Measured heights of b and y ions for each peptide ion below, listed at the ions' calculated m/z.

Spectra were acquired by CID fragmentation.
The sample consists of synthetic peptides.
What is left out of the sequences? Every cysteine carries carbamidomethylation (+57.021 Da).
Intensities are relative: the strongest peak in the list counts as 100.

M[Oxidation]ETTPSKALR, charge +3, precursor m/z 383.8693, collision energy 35
175.119 3 y1
180.124 1 y3++
244.171 1 y4++
277.085 13 b2
287.687 3 y5++
288.203 9 y2
359.240 22 y3
378.133 1 b3
386.737 6 y7++
396.184 1 b7++
431.702 1 b8++
437.261 100 y8++
479.181 2 b4
487.335 5 y4
501.783 38 y9++
574.367 3 y5
576.233 1 b5
663.265 1 b6
671.420 5 y6
772.468 1 y7
862.398 1 b8

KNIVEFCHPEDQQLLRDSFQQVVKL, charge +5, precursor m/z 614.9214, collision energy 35
180.136 1 y3++
228.152 4 b4++
229.670 2 y4++
243.145 1 b2
260.197 10 y2
292.674 1 b5++
293.700 3 y5++
343.504 1 b8+++
356.229 1 b3
357.729 5 y6++
359.265 25 y3
366.208 1 b6++
418.869 1 b10+++
431.263 1 y7++
444.926 1 y11+++
446.223 1 b7++
455.298 3 b4
457.212 1 b11+++
458.334 41 y4
474.779 1 y8++
514.753 3 b8++
525.307 1 y13+++
532.293 1 y9++
563.279 1 b9++
567.993 1 y14+++
584.340 5 b5
586.392 61 y5
617.973 2 b15+++
627.800 4 b10++
666.885 29 y11++
681.701 2 y17+++
685.314 15 b11++
708.349 3 b17+++
714.451 12 y6
723.427 13 y12++
749.343 24 b12++
780.730 50 y19+++
813.372 60 b13++
829.753 100 y20+++
851.486 1 y14++
861.519 5 y7
869.914 11 b14++
891.439 1 b7
904.778 12 b22+++
905.790 21 y22+++
908.999 1 y15++
926.457 1 b15++
937.801 1 b23+++
943.485 1 y23+++
948.551 1 y8
973.521 1 y16++
980.499 1 b24+++
981.499 1 y24+++
1004.507 1 b16++
1022.047 1 y17++
1028.498 1 b8
1062.021 1 b17++
1063.578 1 y9
1105.537 2 b18++
1170.592 1 y19++
1179.071 1 b19++
1243.100 1 b20++
1244.126 1 y20++
1254.594 1 b10
1308.647 1 y21++
1332.763 1 y11
1356.664 1 b22++
1358.182 1 y22++
1369.620 1 b11
1414.724 1 y23++
1497.679 1 b12

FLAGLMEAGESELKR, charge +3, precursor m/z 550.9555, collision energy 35
175.119 1 y1
261.160 8 b2
273.174 1 y4++
303.214 1 y2
316.690 1 y5++
332.197 2 b3
381.211 1 y6++
389.218 1 b4
416.298 1 y3
445.241 1 y8++
502.302 2 b5
509.762 2 y9++
545.341 2 y4
575.282 15 y10++
631.824 3 y11++
632.373 3 y5
633.343 1 b6
660.335 14 y12++
695.853 100 y13++
738.874 1 b14++
752.395 4 y14++
761.415 1 y6
762.385 1 b7
818.437 1 y7
833.423 1 b8
889.474 1 y8
890.444 1 b9
1018.516 1 y9
1019.487 1 b10

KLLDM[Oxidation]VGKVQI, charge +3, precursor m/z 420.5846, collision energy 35
132.102 7 y1
178.139 1 b3++
242.186 3 b2
244.166 1 y4++
260.160 1 y2
272.676 3 y5++
309.170 25 b5++
322.211 6 y6++
355.270 6 b3
358.704 28 b6++
395.728 4 y7++
451.262 1 b8++
453.242 3 y8++
470.297 7 b4
487.324 4 y4
500.797 7 b9++
509.784 2 y9++
544.345 60 y5
564.826 100 b10++
617.333 32 b5
643.414 13 y6
716.401 3 b6
773.423 1 b7
790.449 1 y7
901.518 1 b8
905.476 1 y8
1000.586 1 b9

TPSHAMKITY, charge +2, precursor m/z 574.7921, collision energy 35
182.081 21 y1
199.108 4 b2
283.129 34 y2
286.140 4 b3
313.142 6 b6++
328.178 2 y5++
377.189 4 b7++
396.213 6 y3
423.199 8 b4
432.226 31 y7++
433.731 11 b8++
475.742 100 y8++
484.255 78 b9++
494.236 29 b5
524.268 27 y9++
524.308 27 y4
625.276 14 b6
655.348 15 y5
726.385 18 y6
753.371 16 b7
863.444 11 y7
866.455 25 b8
950.476 12 y8
967.503 18 b9
1047.529 1 y9

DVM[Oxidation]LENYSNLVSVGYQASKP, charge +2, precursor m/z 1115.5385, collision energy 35
331.198 1 y3
362.138 2 b3
402.235 4 y4
475.222 2 b4
518.277 1 y10++
530.293 5 y5
604.265 4 b5
675.357 3 y13++
693.357 9 y6
718.308 3 b6
750.378 82 y7
849.446 15 y8
878.431 1 y16++
881.371 15 b7
934.973 1 y17++
936.479 100 y9
968.403 5 b8
1008.491 3 y18++
1035.547 22 y10
1058.007 6 b19++
1058.025 6 y19++
1082.446 5 b9
1148.631 7 y11
1195.530 27 b10
1262.674 7 y12
1294.598 80 b11
1349.706 15 y13
1381.630 10 b12
1480.699 38 b13
1512.769 6 y14
1537.720 4 b14
1626.812 6 y15
1700.784 5 b15
1755.855 2 y16
1828.842 6 b16
1868.939 1 y17
1899.879 6 b17
1986.911 5 b18

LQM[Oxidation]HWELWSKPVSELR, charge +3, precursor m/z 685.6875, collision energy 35
209.126 1 y3++
242.150 6 b2
288.203 23 y2
302.177 1 y5++
350.703 3 y6++
389.185 2 b3
417.246 5 y3
421.187 2 b6++
458.267 5 y8++
504.278 13 y4
526.244 7 b4
551.306 7 y9++
570.768 9 b8++
603.346 11 y5
607.848 24 y10++
614.284 12 b9++
672.370 17 y11++
678.332 3 b10++
700.399 100 y6
712.324 4 b5
765.409 16 y12++
776.392 6 b12++
819.909 5 b13++
828.494 12 y7
833.939 26 y13++
841.366 18 b6
884.430 33 b14++
907.456 58 y14++
915.526 11 y8
954.450 20 b7
971.486 4 y15++
1101.605 3 y9
1140.530 19 b8
1214.689 1 y10
1227.562 11 b9
1343.732 1 y11
1355.656 3 b10
1529.811 1 y12

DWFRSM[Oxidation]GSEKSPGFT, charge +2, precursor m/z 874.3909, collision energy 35
267.134 3 y2
302.114 12 b2
324.155 1 y3
383.193 1 y7++
421.208 62 y4
449.182 1 b3
455.219 1 y9++
492.206 1 b8++
508.240 23 y5
572.253 2 y11++
605.283 11 b4
620.774 2 b10++
636.335 12 y6
650.304 4 y12++
664.290 15 b11++
692.315 10 b5
712.817 3 b12++
723.838 9 y13++
741.328 7 b13++
765.378 8 y7
814.862 58 b14++
816.877 100 y14++
839.350 17 b6
852.410 12 y8

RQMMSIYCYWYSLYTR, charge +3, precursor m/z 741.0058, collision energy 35
274.128 1 b4++
276.167 19 y2
285.167 2 b2
320.177 1 y5++
374.186 2 b6++
416.207 6 b3
439.230 71 y3
455.717 11 b7++
494.748 15 y7++
535.733 10 b8++
547.248 6 b4
552.314 39 y4
576.280 25 y8++
617.264 30 b9++
634.280 18 b5
639.346 92 y5
656.295 41 y9++
710.304 99 b10++
747.364 19 b6
791.836 100 b11++
794.369 4 y11++
802.409 100 y6
835.352 38 b12++
891.894 31 b13++
903.405 4 y13++
910.427 17 b7
968.925 7 y14++
973.425 71 b14++
988.489 43 y7
1023.949 23 b15++
1032.954 3 y15++
1070.458 19 b8
1151.552 21 y8
1233.521 15 b9
1311.583 4 y9
1419.601 3 b10
1474.646 1 y10

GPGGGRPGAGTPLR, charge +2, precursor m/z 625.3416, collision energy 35
175.119 1 y1
212.103 1 b3
269.124 3 b4
288.203 1 y2
290.154 1 b7++
326.146 3 b5
336.195 1 y7++
354.183 1 b9++
385.256 11 y3
433.217 2 b11++
462.772 2 y9++
482.247 36 b6
486.303 2 y4
491.283 1 y10++
519.794 6 y11++
538.286 3 b13++
543.325 6 y5
548.305 10 y12++
579.300 1 b7
596.831 6 y13++
614.362 2 y6
636.321 2 b8
671.383 3 y7
707.358 4 b9
764.380 4 b10
768.436 100 y8
865.427 21 b11
924.537 1 y9
962.480 1 b12
981.559 1 y10
1038.580 1 y11
1075.564 30 b13
1095.602 1 y12

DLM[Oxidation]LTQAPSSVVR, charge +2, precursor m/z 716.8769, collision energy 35
229.118 1 b2
274.187 5 y2
322.690 1 y6++
358.208 1 y7++
373.256 3 y3
376.154 14 b3
422.238 1 y8++
460.288 3 y4
489.238 10 b4
529.304 1 y10++
547.320 3 y5
590.285 24 b5
602.821 20 y11++
644.373 100 y6
659.363 2 y12++
715.410 1 y7
718.344 1 b6
789.381 58 b7
843.468 37 y8
886.434 1 b8
944.516 27 y9
973.466 1 b9
1057.600 12 y10
1060.498 2 b10
1159.566 4 b11
1204.635 1 y11
1258.635 5 b12
1317.719 1 y12